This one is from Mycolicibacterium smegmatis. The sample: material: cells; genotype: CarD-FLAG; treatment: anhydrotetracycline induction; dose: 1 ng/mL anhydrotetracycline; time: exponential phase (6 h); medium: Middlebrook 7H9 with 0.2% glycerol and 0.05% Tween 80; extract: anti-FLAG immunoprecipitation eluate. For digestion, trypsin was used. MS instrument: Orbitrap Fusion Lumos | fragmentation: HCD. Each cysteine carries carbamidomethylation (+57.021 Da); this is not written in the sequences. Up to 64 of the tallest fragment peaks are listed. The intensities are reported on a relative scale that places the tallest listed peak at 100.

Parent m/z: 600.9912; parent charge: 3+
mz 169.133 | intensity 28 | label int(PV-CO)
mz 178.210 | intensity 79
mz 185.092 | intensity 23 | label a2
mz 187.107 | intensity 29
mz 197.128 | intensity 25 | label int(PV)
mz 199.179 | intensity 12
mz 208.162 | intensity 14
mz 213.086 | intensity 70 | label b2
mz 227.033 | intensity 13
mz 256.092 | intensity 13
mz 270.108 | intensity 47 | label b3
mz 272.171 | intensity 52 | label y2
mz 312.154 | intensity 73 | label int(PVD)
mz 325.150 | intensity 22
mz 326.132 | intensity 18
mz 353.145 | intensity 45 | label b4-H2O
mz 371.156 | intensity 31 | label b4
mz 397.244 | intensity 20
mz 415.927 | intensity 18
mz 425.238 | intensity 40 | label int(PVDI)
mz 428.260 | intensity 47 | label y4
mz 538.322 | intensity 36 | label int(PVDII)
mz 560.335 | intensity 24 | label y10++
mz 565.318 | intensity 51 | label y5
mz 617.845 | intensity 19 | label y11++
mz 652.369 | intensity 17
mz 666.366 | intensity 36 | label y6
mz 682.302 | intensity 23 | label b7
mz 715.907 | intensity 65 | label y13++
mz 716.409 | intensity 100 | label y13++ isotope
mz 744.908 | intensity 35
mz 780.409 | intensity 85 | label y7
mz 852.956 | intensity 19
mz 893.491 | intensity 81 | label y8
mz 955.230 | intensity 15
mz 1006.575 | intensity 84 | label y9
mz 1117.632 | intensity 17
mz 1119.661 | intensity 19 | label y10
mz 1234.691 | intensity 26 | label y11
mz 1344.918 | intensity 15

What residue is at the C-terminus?
The residue is arginine (R).

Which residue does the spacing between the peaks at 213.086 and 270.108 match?
Delta = 57.022; match: glycine (G) (residue mass 57.021).

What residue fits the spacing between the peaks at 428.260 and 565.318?
Delta = 137.058; match: histidine (H) (residue mass 137.059).

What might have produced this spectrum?
PDGTPVDIILNTHGVPR, 99%

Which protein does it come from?
DNA-directed RNA polymerase subunit beta (rpoB, P60281), residues 899 to 915.

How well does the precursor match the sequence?
Theoretical m/z 600.9916; mass error -0.7 ppm.